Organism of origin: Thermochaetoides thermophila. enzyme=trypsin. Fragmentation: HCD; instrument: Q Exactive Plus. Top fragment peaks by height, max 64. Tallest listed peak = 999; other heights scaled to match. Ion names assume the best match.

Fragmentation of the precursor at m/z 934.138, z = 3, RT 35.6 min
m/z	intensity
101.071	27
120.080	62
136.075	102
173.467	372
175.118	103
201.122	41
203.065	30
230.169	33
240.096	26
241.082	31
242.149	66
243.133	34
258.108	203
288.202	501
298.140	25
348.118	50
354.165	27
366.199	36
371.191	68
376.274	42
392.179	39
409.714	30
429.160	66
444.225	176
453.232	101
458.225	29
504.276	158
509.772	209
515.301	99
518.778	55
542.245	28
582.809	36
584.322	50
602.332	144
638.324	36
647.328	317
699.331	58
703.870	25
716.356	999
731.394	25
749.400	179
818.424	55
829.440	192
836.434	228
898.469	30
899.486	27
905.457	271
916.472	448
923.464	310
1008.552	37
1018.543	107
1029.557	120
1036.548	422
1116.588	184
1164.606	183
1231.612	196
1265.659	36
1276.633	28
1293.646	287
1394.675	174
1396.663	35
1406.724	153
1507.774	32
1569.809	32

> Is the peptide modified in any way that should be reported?
Yes, record a TMT 6/10/11-plex tag on the N-terminus.

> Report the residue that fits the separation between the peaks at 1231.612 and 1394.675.
gap=163.063; residue=tyrosine (Y); residue mass=163.063

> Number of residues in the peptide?
Length: 23 residues.

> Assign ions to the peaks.
ion	m/z
Q immonium	101.07
F immonium	120.08
Y immonium	136.08
y1	175.12
int. SL	201.12
int. DS	203.07
whole tag	230.17
int. QE-H2O	240.10
int. LQ	242.15
int. EL	243.13
int. QE	258.11
y2	288.20
int. LQE	371.19
int. LYD	392.18
int. PDTD	429.16
int. SLQE	458.23
y4	504.28
b3	515.30
int. PDTDI	542.25
b4-H2O	584.32
b4	602.33
y6-NH3	699.33
y6	716.36
b5-H2O	731.39
b5	749.40
b6-H2O	818.42
y7	829.44
b6	836.43
b7-H2O	905.46
y8	916.47
b7	923.46
a8	1008.55
b8-H2O	1018.54
y9	1029.56
b8	1036.55
y10	1116.59
b9	1164.61
y11	1231.61
a10	1265.66
b10	1293.65
y12	1394.68
b11	1406.72

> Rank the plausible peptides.
(+229.16)-GEVSFSSLQELYDSLSIPDTDIR
ID confidence: 99%

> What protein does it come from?
Endocytosis protein 3 (CTHT_0038390, G0S8K3, Chaetomium thermophilum), residues 155 to 177.